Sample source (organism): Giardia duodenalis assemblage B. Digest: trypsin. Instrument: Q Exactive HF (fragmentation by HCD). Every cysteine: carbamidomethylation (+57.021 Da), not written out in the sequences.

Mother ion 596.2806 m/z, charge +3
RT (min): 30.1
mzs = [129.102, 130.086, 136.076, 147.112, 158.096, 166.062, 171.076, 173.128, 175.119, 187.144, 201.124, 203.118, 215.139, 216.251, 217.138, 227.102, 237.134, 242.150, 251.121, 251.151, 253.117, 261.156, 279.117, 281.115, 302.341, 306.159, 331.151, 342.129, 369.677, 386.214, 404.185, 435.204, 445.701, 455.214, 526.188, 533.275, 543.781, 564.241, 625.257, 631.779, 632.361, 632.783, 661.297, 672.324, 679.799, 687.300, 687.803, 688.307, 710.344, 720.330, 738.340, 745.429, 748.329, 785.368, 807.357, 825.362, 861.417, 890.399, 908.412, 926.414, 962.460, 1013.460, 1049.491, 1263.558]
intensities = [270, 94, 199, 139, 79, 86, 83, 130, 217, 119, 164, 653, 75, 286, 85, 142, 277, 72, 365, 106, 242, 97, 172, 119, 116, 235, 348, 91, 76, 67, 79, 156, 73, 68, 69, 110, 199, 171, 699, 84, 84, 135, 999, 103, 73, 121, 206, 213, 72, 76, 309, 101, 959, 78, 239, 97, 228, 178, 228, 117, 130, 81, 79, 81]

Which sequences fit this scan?
VHSDADISTLSPEEMR, 99%

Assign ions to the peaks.
661.297 y5, 748.329 y6, 625.257 b6, 331.151 y5(2+), 738.340 b7, 237.134 b2, 807.357 b8-H2O, 306.159 y2, 861.417 y7, 908.412 b9-H2O, 175.119 y1, 564.241 y4, 201.124 internal IS, 435.204 y3, 227.102 internal PE, 173.128 internal IS-CO, 962.460 y8, 187.144 internal TL-CO, 926.414 b9, 404.185 b8-H2O(2+), 1049.491 y9, 369.677 b7(2+), 720.330 b7-H2O, 215.139 internal TL, 710.344 a7